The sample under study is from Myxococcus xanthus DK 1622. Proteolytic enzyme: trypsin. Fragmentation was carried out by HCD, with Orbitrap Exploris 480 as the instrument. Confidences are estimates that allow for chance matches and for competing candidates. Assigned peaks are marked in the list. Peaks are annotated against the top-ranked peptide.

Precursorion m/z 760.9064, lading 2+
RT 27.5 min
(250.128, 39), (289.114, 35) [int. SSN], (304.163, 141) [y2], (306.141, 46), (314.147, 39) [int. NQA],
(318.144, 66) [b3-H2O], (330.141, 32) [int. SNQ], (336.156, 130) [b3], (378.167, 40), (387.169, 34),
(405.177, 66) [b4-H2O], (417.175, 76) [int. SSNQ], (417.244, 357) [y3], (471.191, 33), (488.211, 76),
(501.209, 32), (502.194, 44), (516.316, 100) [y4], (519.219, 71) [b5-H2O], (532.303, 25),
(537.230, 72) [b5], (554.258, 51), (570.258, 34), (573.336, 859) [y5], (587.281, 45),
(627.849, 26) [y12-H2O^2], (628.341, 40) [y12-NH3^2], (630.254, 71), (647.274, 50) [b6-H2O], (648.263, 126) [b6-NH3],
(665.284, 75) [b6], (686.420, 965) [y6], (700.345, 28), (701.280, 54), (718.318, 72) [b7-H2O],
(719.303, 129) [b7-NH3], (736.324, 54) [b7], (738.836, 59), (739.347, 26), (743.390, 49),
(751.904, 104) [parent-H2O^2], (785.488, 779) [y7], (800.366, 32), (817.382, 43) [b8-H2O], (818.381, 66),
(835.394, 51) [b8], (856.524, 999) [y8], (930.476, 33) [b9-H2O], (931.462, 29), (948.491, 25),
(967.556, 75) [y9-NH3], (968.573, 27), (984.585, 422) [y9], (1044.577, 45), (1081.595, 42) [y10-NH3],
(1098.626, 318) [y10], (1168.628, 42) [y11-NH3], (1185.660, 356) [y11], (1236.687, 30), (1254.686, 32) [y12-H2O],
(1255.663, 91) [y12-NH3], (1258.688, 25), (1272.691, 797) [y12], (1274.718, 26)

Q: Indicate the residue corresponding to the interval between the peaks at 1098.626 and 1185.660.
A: A difference of 87.034 is observed; it matches serine (S), residue mass 87.032.

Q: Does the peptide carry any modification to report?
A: Nope.

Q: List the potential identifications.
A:
- TFSSNQAVLGVIER (0.99)

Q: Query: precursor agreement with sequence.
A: The theoretical value, m/z 760.9070, yields a relative error of -0.8 ppm.

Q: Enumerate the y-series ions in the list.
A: y2, y3, y4, y5, y6, y7, y8, y9, y10, y11 and y12.

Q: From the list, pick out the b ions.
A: b3, b5, b6, b7 and b8.